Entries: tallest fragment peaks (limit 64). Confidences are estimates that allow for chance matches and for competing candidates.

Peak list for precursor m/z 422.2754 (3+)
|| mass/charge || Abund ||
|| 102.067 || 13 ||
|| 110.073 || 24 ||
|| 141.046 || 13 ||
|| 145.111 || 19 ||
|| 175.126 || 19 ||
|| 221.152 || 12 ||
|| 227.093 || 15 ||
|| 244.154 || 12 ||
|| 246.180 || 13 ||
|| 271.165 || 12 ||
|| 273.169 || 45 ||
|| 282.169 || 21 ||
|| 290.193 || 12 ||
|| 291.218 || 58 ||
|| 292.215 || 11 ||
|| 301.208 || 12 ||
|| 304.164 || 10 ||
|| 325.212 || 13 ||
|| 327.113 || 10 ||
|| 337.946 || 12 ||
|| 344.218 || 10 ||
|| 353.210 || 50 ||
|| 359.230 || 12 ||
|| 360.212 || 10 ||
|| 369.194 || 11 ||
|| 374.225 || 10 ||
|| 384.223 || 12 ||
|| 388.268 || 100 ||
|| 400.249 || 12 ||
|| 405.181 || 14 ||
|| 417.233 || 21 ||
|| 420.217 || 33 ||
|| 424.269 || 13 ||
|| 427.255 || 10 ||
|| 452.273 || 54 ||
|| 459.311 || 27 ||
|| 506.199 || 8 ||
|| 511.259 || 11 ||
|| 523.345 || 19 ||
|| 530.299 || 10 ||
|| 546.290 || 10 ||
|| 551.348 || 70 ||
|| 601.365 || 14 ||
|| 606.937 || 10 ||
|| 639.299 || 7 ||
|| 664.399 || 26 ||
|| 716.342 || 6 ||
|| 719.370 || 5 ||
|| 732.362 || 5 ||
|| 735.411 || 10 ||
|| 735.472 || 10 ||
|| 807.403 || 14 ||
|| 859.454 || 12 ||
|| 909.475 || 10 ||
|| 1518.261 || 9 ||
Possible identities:
- (+144.10)-HAVVIAAAPK(+144.10) | 90%
Modifications: an iTRAQ 4-plex tag on the N-terminus and an iTRAQ 4-plex tag on K10; Precursor mass error: +10.8 ppm; Intensity explained: 45%; From protein: Homoserine O-succinyltransferase (metXS, B5ELV1); Protein positions: 176-185; Species: Acidithiobacillus ferrooxidans
Peak identities:
y1: 291.218
y2: 388.268
y3: 459.311
b1: 282.169
b2: 353.210
b3: 452.273
b4: 551.348
b6: 735.472
b6-H2O++: 359.230
a2: 325.212
imm(H): 110.073
cleaved tag: 145.111

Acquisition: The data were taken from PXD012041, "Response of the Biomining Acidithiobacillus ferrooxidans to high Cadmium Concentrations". The specimen is from Acidithiobacillus ferrooxidans ATCC 53993. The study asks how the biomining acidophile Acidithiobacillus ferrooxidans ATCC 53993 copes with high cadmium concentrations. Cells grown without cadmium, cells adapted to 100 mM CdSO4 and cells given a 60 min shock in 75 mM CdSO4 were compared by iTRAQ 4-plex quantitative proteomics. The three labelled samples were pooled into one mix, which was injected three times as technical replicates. Experimental condition: strain: ATCC 53993; material: cells; itraq mix: control (114), adapted to 100 mM CdSO4 (115), 60 min shock in 75 mM CdSO4 (116). The proteins had been digested by trypsin. For these measurements the instrument was TripleTOF 5600.